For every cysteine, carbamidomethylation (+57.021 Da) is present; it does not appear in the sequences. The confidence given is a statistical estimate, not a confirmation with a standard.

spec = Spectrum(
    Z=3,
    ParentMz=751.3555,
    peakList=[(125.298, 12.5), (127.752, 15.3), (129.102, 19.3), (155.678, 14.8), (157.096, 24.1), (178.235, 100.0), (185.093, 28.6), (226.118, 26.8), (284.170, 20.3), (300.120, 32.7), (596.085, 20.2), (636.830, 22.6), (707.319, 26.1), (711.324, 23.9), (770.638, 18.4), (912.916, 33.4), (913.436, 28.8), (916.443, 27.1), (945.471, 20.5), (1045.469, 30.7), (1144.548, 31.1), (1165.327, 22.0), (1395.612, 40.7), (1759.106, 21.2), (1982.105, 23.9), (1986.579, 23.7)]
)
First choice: SPDKPADLHM[Oxidation]VEIMEMQHK
Probability: 90%
Mods: oxidation on M10
Chemical formula: C95H154N26O31S3
Error: +0.5 ppm
Share of listed intensity explained: 38%
Bonds covered: 8 of 18
Protein: T-complex protein 1 subunit zeta (LOC113496326, A0A7E5VT10)
Residues: 181-199
Organism: Trichoplusia ni
Observed mass: 2251.045 Da
Matched peaks: 129.102 y1-H2O | 157.096 a2 | 185.093 b2 | 284.170 y2 | 300.120 b3 | 711.324 b7 | 912.916 y15++ | 916.443 y7 | 1045.469 y8 | 1144.548 y9

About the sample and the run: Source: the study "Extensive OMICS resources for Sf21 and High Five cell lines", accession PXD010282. The study covers Spodoptera frugiperda and Trichoplusia ni. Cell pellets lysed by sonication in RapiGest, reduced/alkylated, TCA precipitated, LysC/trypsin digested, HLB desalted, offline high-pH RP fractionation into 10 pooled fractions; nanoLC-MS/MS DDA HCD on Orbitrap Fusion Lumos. Conditions of this sample: strain: High Five; material: cells; extract: tryptic peptides, high pH reversed-phase prefractionated; method: MaxQuant Andromeda peak list, HCD FTMS. Peptides were produced with trypsin as the protease. Fragment peaks have been charge-reduced to 1+ wherever their charge could be determined.